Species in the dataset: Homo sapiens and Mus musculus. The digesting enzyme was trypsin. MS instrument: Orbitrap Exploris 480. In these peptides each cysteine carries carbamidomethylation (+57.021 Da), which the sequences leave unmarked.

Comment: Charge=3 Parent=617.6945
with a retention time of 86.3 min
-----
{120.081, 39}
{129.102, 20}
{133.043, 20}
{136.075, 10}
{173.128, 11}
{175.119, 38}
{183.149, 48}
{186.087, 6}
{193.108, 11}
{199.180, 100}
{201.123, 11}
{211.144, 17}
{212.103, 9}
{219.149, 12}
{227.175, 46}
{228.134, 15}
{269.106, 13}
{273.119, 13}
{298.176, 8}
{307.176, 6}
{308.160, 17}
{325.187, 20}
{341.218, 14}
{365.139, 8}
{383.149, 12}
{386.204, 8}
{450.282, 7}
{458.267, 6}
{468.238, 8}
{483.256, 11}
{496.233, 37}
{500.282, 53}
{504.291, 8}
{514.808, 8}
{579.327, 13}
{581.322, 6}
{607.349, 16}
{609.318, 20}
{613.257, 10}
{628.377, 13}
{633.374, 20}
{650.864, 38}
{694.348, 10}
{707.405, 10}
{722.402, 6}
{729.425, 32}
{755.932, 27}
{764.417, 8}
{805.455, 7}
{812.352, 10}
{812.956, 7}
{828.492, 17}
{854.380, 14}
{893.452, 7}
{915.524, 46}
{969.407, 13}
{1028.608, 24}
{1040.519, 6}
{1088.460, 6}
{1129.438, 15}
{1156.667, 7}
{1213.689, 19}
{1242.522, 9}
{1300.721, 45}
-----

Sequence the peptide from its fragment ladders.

Precursor: m/z 617.6945; charge: 3+; neutral mass: 1850.062 Da.

Reading the y ions from the C-terminus, with water plus a proton (19.018) as the start:
y1 175.119: +156.101 = R
y? 500.282: +325.163 = unidentified residues
y? 628.377: +128.095 = K
y? 729.425: +101.048 = T
y? 828.492: +99.067 = V
y? 915.524: +87.032 = S
y? 1028.608: +113.084 = L/I
y? 1156.667: +128.059 = Q
y? 1213.689: +57.022 = G
y? 1300.721: +87.032 = S
MH+ - last y ion: 550.35 = unidentified residues

b fragments, read from the N-terminus, starting with one proton (1.007):
b2 227.175: +226.168 = a mass that would fit L/I + L/I
b3 341.218: +114.043 = N

Given the precursor mass, the b ion at 341.218 and the y ion at 1300.721 break bonds that are 210.14 apart: a gap that fits L/I + P (order open)

From these steps alone: [gap 226.168]N[gap 210.14]SGQLSVTK[gap 325.163]R. Leu and Ile weigh the same, so both are written L.

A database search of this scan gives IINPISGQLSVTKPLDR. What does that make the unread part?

The gap of 226.168 is II, calculated 226.168.
The gap of 210.14 is PI, calculated 210.137.
The gap of 325.163 is PLD, calculated 325.164.
The whole peptide comes to 1850.063 Da, against 1850.062 measured.

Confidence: very high
What each peak is:
175.119	y1
500.282	y4
628.377	y5
729.425	y6
828.492	y7
915.524	y8
458.267	y8(2+)
1028.608	y9
514.808	y9(2+)
1156.667	y10
1213.689	y11
607.349	y11(2+)
1300.721	y12
650.864	y12(2+)
707.405	y13(2+)
755.932	y14(2+)
504.291	y14(3+)
812.956	y15(2+)
227.175	b2
341.218	b3
273.119	y2-NH3
386.204	y3-NH3
483.256	y4-NH3
805.455	b8-H2O
199.180	a2
173.128	internal-IS-CO
183.149	internal-PI-CO
186.087	internal-GQ
201.123	internal-IS
211.144	internal-PI
212.103	internal-NP
228.134	internal-IN
298.176	internal-PIS
325.187	internal-INP